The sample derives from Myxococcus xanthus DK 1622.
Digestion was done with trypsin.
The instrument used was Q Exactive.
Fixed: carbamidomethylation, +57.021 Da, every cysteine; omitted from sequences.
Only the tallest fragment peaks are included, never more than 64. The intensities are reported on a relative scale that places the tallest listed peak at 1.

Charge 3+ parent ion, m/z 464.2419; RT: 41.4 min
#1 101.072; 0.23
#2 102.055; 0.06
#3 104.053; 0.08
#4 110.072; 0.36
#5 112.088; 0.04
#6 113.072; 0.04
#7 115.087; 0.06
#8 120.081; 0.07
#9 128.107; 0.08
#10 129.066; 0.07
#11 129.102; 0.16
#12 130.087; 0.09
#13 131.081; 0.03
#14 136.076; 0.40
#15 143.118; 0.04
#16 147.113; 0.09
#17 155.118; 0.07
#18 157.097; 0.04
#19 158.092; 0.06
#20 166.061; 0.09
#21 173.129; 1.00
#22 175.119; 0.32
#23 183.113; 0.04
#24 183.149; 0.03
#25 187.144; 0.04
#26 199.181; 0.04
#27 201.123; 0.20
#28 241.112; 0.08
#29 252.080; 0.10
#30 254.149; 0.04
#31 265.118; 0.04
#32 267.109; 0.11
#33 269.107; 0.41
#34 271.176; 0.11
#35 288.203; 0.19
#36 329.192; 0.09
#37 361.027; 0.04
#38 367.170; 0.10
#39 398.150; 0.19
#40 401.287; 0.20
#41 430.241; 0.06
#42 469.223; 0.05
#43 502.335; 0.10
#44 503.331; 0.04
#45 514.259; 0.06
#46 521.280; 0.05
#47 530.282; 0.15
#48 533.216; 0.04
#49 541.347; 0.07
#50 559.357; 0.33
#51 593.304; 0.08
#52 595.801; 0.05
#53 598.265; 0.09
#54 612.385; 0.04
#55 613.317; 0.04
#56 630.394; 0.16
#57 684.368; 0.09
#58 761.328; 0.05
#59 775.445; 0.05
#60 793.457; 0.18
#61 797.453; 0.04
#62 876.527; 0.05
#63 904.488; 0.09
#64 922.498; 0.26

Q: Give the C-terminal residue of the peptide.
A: R, that is, arginine.

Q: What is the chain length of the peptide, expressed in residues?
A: Residue count: 12.

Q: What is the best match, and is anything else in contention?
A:
* TVMHEYAGTLIR, 0.99

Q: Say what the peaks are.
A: 175.119 y1, 288.203 y2, 401.287 y3, 502.335 y4, 559.357 y5, 630.394 y6, 793.457 y7, 922.498 y8, 530.282 y9^2, 595.801 y10^2, 201.123 b2, 469.223 b4, 598.265 b5, 761.328 b6, 158.092 y1-NH3, 271.176 y2-NH3, 541.347 y5-H2O, 612.385 y6-H2O, 775.445 y7-H2O, 904.488 y8-H2O, 521.280 y9-H2O^2, 183.113 b2-H2O, 173.129 a2, 101.072 int AG-CO, 129.066 int AG, 241.112 int MH-CO, 267.109 int HE, 269.107 int MH, 398.150 int MHE, 102.055 Imm-E, 104.053 Imm-M, 110.072 Imm-H, 112.088 Imm-R-NH3, 136.076 Imm-Y